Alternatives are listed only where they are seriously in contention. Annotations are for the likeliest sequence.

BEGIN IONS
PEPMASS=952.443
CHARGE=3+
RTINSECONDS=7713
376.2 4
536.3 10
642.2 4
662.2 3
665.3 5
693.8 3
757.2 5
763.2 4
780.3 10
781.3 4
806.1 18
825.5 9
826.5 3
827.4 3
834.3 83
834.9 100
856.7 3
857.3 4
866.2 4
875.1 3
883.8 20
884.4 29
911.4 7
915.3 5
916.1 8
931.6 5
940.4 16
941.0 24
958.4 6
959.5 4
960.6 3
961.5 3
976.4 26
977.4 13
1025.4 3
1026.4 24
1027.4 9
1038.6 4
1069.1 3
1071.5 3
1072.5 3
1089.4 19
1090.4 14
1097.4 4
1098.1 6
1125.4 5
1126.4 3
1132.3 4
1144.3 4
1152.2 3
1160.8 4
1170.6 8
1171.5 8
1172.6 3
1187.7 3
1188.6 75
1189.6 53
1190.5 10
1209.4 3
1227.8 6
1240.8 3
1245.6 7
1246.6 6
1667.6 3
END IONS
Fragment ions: 376.2 -> y1 +K[+229.1629]; 536.3 -> y2 +C[+57.0215]; 665.3 -> y3 +E; 780.3 -> y4 +D; 911.4 -> y5 +M; 1026.4 -> y6 +D; 1125.4 -> y7 +V; 642.2 -> y9++ +SA; 757.2 -> y11++ +DD; 806.1 -> y12++ +P; 1667.6 -> y13 +G; 834.3 -> y13++; 883.8 -> y14++ +V; 940.4 -> y15++ +I; 1025.4 -> y17++ +GI; 1069.1 -> y18++ +S; 1097.4 -> y19++ +G; 662.2 -> b5; 976.4 -> b9; 1089.4 -> b10 +I; 1188.6 -> b11 +V; 1245.6 -> b12 +G; 915.3 -> b18++; 1038.6 -> b20++ +DM; 763.2 -> y4-NH3; 825.5 -> y13-H2O++; 958.4 -> b9-H2O; 1071.5 -> b10-H2O; 1072.5 -> b10-NH3; 1170.6 -> b11-H2O; 1171.5 -> b11-NH3; 781.3 -> y4 isotope; 977.4 -> b9 isotope; 1027.4 -> y6 isotope; 1090.4 -> b10 isotope; 1126.4 -> y7 isotope; 1172.6 -> b11-NH3 isotope; 1189.6 -> b11 isotope; 1246.6 -> b12 isotope
Rank 1: QIC[+57.0215]PYGSGIIVGPDDSAVDMDEC[+57.0215]K[+229.1629]
Confidence: firm
Modified residues: carbamidomethylation on C3, carbamidomethylation on C23 and a TMT 6/10/11-plex tag on K24; Molecular formula: C117[13C]4H192N29[15N]O43S3; Calculated monoisotopic mass: 2854.3026 Da; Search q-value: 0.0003; Precursor neutral mass: 2854.307 Da

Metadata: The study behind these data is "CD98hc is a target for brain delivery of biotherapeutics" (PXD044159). Species sampled: Homo sapiens. enzyme=trypsin. Measured on Orbitrap Fusion (CID). Low-resolution MS/MS; allow 0.5 m/z on fragment masses.